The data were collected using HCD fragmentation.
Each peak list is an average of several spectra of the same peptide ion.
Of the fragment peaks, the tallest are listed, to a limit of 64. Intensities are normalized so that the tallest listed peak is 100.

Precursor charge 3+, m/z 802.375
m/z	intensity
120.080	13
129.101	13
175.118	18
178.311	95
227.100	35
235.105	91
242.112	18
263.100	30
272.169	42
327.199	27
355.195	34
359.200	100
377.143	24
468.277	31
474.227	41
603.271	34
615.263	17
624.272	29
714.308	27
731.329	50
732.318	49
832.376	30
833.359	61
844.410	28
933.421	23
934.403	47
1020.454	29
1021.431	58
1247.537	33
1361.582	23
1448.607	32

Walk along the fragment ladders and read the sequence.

In neutral form, the 3+ precursor at m/z 802.375 has a mass of 2404.103 Da.

y-ion series, C-terminus onward, starting at 19.018 (water plus a proton):
y1 175.118: +156.100 = R
y2 272.169: +97.051 = P
y3 359.200: +87.031 = S
y4 474.227: +115.027 = a mass that would fit D
y5 603.271: +129.044 = E
y6 732.318: +129.047 = E
y7 833.359: +101.041 = T
y8 934.403: +101.044 = T
y9 1021.431: +87.028 = S
y11 1247.537: +226.106 = possibly E + P
y? 1361.582: +114.045 = a mass that would fit N, or G + G
y? 1448.607: +87.025 = S
How far from the last y ion to MH+? 956.50 = an unresolved gap

In the b series, reading runs from the N-terminus and begins at a proton (1.007):
b2 263.100: +262.093 = possibly D + F, or M + M
b3 377.143: +114.043 = N
b? 731.329: +354.186 = an unresolved gap
b? 844.410: +113.081 = L/I

b 844.410 plus y 1448.607 differs from the neutral mass plus two protons by 113.10 = L/I

These singly charged ions give only part of the sequence: (262.093 Da)N(354.186 Da)LLS(114.045 Da)(226.106 Da)STTEE(115.027 Da)SPR. Leu and Ile weigh the same, so both are written L.

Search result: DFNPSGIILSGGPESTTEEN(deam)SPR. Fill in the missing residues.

262.093: DF, 262.095 by calculation
354.186: PSGI, 354.190 by calculation
114.045: GG, 114.043 by calculation
226.106: PE, 226.095 by calculation
115.027: N(deam), 115.027 by calculation
Its calculated mass is 2404.103 Da, and the precursor gives 2404.103.

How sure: 99%
Labelled peaks: 175.118 is y1 | 272.169 is y2 | 359.200 is y3 | 474.227 is y4 | 603.271 is y5 | 732.318 is y6 | 833.359 is y7 | 934.403 is y8 | 1021.431 is y9 | 1247.537 is y11 | 624.272 is y11^2 | 1361.582 is y13 | 1448.607 is y14 | 263.100 is b2 | 377.143 is b3 | 731.329 is b7 | 844.410 is b8 | 615.263 is y11-H2O^2 | 714.308 is b7-NH3 | 235.105 is a2 | 227.100 is int PE | 242.112 is int PSG | 355.195 is int PSGI | 468.277 is int PSGII | 120.080 is imm. F